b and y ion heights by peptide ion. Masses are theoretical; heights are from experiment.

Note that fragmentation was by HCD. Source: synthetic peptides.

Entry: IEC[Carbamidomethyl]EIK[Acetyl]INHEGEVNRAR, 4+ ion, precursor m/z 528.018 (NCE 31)
175.119	4 (y1)
243.134	27 (b2)
246.156	1 (y2)
308.188	5 (y5++)
356.516	1 (y9+++)
394.531	1 (y10+++)
401.220	10 (y7++)
403.165	8 (b3)
432.225	5 (y11+++)
465.741	6 (y8++)
488.927	30 (y12+++)
526.622	33 (y13+++)
532.207	2 (b4)
534.271	14 (y9++)
569.636	10 (y14+++)
591.292	50 (y10++)
615.369	2 (y5)
622.979	80 (y15+++)
647.834	75 (y11++)
665.994	13 (y16+++)
732.887	100 (y12++)
789.429	70 (y13++)
801.433	2 (y7)
853.950	29 (y14++)
933.966	1 (y15++)

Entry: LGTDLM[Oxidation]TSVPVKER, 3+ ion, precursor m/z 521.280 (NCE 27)
171.113	14 (b2)
175.119	3 (y1)
272.160	4 (b3)
304.162	1 (y2)
314.692	37 (y5++)
364.227	3 (y6++)
387.187	6 (b4)
407.743	1 (y7++)
432.257	5 (y3)
458.267	7 (y8++)
500.271	4 (b5)
531.325	3 (y4)
531.784	17 (y9++)
588.326	20 (y10++)
628.378	58 (y5)
645.840	26 (y11++)
647.307	2 (b6)
696.364	41 (y12++)
724.874	100 (y13++)
727.446	5 (y6)
814.478	6 (y7)
835.387	1 (b8)
915.526	7 (y8)
1062.561	2 (y9)

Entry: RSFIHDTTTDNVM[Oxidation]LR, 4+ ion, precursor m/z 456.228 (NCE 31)
175.119	26 (y1)
267.657	11 (y4++)
288.203	60 (y2)
321.180	16 (b5++)
378.693	48 (b6++)
391.209	8 (b3)
429.217	45 (b7++)
435.238	100 (y3)
463.225	3 (b12+++)
479.741	31 (b8++)
504.293	43 (b4)
530.265	7 (b9++)
534.307	21 (y4)
587.778	100 (b10++)
641.352	26 (b5)
644.799	39 (b11++)
648.350	11 (y5)
694.334	4 (b12++)
756.379	17 (b6)
763.377	3 (y6)
857.426	5 (b7)
1174.549	2 (b10)

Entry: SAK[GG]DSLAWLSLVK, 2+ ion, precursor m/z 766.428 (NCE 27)
147.113	14 (y1)
159.076	4 (b2)
246.181	12 (y2)
359.265	8 (y3)
401.214	65 (b3)
446.297	28 (y4)
516.241	19 (b4)
559.381	22 (y5)
587.299	1 (b10++)
603.273	5 (b5)
687.393	100 (y11++)
693.375	2 (b12++)
716.357	17 (b6)
722.912	13 (y12++)
745.461	34 (y6)
787.394	15 (b7)
816.498	43 (y7)
929.582	20 (y8)
973.474	11 (b8)
1016.614	44 (y9)
1086.558	12 (b9)
1131.641	85 (y10)
1173.590	5 (b10)
1286.674	4 (b11)
1373.779	6 (y11)
1385.742	7 (b12)

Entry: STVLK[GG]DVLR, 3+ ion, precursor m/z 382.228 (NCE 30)
175.119	25 (y1)
189.087	35 (b2)
288.155	4 (b3)
288.203	38 (y2)
372.722	11 (y5++)
387.271	39 (y3)
429.264	28 (y6++)
478.798	3 (y7++)
502.298	100 (y4)
744.436	54 (y5)
857.520	21 (y6)

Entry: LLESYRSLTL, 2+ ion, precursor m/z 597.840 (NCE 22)
132.102	9 (y1)
227.175	47 (b2)
233.150	24 (y2)
356.218	10 (b3)
425.227	3 (b7++)
433.266	1 (y4)
443.250	3 (b4)
481.769	4 (b8++)
484.756	6 (y8++)
532.293	25 (b9++)
541.298	8 (y9++)
752.430	12 (y6)
762.414	7 (b6)
839.462	35 (y7)
849.446	4 (b7)
962.531	33 (b8)
968.505	100 (y8)
1063.578	11 (b9)
1081.589	11 (y9)

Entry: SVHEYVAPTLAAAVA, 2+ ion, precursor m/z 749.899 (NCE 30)
187.108	3 (b2)
189.123	10 (y2)
260.160	1 (y3)
324.167	3 (b3)
331.198	1 (y4)
442.219	2 (b8++)
453.209	4 (b4)
492.743	12 (b9++)
549.285	58 (b10++)
584.803	100 (b11++)
616.273	7 (b5)
620.322	30 (b12++)
655.841	6 (b13++)
715.341	11 (b6)
786.378	25 (b7)
984.479	15 (b9)
1097.563	5 (b10)
1168.600	6 (b11)
1239.637	4 (b12)
1310.674	6 (b13)

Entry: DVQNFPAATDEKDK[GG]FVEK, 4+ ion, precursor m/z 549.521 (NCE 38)
147.113	93 (y1)
215.103	57 (b2)
276.155	75 (y2)
343.161	60 (b3)
375.224	30 (y3)
457.204	76 (b4)
504.280	23 (y7++)
522.292	34 (y4)
531.270	22 (y13+++)
568.801	42 (y8++)
604.273	100 (b5)
626.314	30 (y9++)
676.838	59 (y10++)
712.357	73 (y11++)
747.875	59 (y12++)
764.430	48 (y5)
796.402	54 (y13++)
879.457	55 (y6)
1007.552	26 (y7)
1136.595	14 (y8)
1251.622	21 (y9)
1352.669	16 (y10)